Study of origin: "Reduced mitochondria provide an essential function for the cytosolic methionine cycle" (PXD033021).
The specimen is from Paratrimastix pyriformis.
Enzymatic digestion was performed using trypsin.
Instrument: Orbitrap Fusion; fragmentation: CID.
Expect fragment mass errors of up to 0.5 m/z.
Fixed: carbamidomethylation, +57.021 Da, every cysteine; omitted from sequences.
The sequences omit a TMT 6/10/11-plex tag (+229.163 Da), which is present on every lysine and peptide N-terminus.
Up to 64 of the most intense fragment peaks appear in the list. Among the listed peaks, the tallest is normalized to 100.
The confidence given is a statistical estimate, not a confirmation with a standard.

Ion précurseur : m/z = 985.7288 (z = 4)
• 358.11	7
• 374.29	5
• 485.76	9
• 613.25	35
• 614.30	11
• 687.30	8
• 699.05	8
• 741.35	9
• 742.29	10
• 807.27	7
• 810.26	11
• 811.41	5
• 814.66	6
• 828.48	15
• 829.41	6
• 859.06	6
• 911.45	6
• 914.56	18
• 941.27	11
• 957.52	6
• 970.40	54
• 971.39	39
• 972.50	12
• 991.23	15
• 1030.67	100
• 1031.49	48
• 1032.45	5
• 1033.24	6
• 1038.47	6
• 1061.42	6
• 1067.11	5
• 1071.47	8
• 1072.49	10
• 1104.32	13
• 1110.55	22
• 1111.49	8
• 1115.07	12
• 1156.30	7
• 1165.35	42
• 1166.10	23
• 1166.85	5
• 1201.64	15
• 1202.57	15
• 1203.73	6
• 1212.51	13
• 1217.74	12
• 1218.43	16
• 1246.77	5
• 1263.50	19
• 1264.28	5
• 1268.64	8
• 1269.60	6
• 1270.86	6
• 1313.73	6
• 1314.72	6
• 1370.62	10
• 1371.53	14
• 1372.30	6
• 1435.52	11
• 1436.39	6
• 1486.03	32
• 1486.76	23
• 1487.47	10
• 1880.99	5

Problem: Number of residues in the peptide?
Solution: 32 residues in total.

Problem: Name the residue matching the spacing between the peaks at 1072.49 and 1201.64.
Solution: Spacing 129.15 -> glutamate (E), residue mass 129.04.

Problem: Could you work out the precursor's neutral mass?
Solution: 3938.886 Da = 4 × (m/z − 1.00728).

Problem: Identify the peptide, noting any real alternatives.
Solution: DPPAMSPFEPMSDAKPATPVTDQTPMEPEDPR - 0.99

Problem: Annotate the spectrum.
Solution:
485.76,y8 2+
613.25,y5
614.30,y5 isotope
741.35,b5
742.29,y6
828.48,b6
829.41,b6 isotope
941.27,y17 2+
970.40,y8
971.39,y8 isotope
1030.67,b15 2+
1038.47,y26 3+
1071.47,y9
1072.49,b8
1110.55,y18-H2O 2+
1156.30,b18-H2O 2+
1165.35,b18 2+
1201.64,b9
1212.51,y20 2+
1263.50,b20 2+
1313.73,b21 2+
1314.72,y11
1370.62,y23 2+
1371.53,b22 2+
1435.52,b23 2+
1486.03,b24 2+
1880.99,y17

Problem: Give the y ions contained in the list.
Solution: y5, y6, y8, y9, y11, y17, y20, y23 and y26.

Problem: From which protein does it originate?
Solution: ornithine decarboxylase (PAPYR_3205, A0ABQ8UN30), residues 345 to 376.